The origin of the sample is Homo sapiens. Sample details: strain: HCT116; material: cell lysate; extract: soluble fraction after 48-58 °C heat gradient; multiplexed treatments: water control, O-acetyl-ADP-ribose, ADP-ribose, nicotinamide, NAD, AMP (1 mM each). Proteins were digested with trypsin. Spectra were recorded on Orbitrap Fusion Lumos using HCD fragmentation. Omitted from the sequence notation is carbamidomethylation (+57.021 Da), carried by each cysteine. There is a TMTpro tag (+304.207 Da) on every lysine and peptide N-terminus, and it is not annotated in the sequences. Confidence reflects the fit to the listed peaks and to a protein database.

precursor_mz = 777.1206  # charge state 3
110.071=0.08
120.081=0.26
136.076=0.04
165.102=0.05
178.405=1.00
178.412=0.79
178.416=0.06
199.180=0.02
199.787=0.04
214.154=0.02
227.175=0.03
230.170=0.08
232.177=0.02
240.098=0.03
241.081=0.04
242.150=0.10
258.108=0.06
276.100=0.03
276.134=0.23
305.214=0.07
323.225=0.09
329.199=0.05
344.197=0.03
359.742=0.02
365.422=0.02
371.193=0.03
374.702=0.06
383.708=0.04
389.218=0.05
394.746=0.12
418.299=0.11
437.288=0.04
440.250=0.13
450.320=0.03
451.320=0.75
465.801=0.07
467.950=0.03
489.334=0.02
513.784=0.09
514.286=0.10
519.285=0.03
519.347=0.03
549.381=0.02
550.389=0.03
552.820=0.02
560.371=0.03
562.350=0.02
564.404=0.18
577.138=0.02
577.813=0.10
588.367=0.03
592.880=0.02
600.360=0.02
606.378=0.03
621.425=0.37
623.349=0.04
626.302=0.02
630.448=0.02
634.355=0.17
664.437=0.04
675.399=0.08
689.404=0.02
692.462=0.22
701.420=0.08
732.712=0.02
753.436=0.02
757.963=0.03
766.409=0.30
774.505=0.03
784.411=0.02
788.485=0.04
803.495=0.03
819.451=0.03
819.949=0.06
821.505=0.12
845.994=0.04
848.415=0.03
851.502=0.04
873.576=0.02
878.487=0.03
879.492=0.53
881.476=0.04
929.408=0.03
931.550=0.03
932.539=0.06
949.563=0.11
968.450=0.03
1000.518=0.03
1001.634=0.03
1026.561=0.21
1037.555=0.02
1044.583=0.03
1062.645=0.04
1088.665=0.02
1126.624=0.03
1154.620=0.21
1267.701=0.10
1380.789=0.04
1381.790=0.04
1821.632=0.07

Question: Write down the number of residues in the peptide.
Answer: A total of 15 residues.

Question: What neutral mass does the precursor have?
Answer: (m/z − 1.00728) × 3 = 2328.340 Da.

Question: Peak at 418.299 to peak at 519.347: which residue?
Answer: Measured gap 101.048 versus residue mass 101.048: a match to threonine (T).

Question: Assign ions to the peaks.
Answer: 120.081 [imm(F)], 199.180 [internal LL-CO], 214.154 [internal QL-CO], 227.175 [internal LL], 240.098 [internal QE-H2O], 242.150 [internal QL], 258.108 [internal QE], 276.134 [internal FQ], 305.214 [intact tag], 371.193 [internal LQE], 389.218 [internal IFQ], 418.299 [b1+], 451.320 [y1+], 519.347 [b2+], 564.404 [y2+], 588.367 [y8++], 606.378 [b3+], 621.425 [y3+], 692.462 [y4+], 766.409 [b4+], 803.495 [y5-H2O+], 821.505 [y5+], 851.502 [a5+], 879.492 [b5+], 931.550 [y6-H2O+], 932.539 [y6-NH3+], 949.563 [y6+], 1026.561 [b6+], 1062.645 [y7+], 1126.624 [a7+], 1154.620 [b7+], 1267.701 [b8+], 1380.789 [b9+], 1381.790 [b9+ M+1]

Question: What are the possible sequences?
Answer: ITSCIFQLLQEAGIK - 99%

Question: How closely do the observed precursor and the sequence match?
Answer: The m/z calculates to 777.1197, so the error is +1.2 ppm.